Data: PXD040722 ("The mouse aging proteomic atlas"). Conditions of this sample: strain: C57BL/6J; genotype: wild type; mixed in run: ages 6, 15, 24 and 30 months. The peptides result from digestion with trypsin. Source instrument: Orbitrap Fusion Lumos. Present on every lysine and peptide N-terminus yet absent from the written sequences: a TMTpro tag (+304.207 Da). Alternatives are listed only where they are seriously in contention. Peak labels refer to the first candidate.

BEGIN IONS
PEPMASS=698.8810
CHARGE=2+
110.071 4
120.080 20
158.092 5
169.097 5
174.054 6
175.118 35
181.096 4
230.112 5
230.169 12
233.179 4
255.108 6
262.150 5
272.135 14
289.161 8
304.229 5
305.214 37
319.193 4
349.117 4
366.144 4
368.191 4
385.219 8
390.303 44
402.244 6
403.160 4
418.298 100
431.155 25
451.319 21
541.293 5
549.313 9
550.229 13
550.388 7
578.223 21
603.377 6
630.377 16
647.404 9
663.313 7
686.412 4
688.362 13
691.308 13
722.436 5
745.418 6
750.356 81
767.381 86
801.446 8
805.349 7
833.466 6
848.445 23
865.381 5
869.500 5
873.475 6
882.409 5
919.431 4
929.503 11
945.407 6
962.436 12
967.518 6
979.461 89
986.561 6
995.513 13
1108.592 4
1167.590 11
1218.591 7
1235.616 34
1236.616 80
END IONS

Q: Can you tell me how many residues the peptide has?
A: Residue count: 8.

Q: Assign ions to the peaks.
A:
| m/z | ion |
|---|---|
| 120.080 | immonium F |
| 158.092 | y1-17 |
| 175.118 | y1 |
| 272.135 | y2-17 |
| 289.161 | y2 |
| 305.214 | whole tag |
| 366.144 | W(+31.99)F internal |
| 385.219 | y3-17 |
| 390.303 | a1 |
| 402.244 | y3 |
| 418.298 | b1 |
| 431.155 | PDW(+31.99) internal |
| 549.313 | y4 |
| 578.223 | PDW(+31.99)F internal |
| 630.377 | b3 |
| 691.308 | PDW(+31.99)FL internal |
| 750.356 | y5-17 |
| 767.381 | y5 |
| 805.349 | PDW(+31.99)FLN internal |
| 848.445 | b4 |
| 865.381 | y6-17 |
| 882.409 | y6 |
| 962.436 | y7-17 |
| 967.518 | a5 |
| 979.461 | y7 |
| 995.513 | b5 |
| 1108.592 | b6 |

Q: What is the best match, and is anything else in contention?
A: IPDW(+31.99)FLNR
Est. probability: 0.90

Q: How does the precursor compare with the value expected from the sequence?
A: With a calculated m/z of 698.8808, the error comes to +0.2 ppm.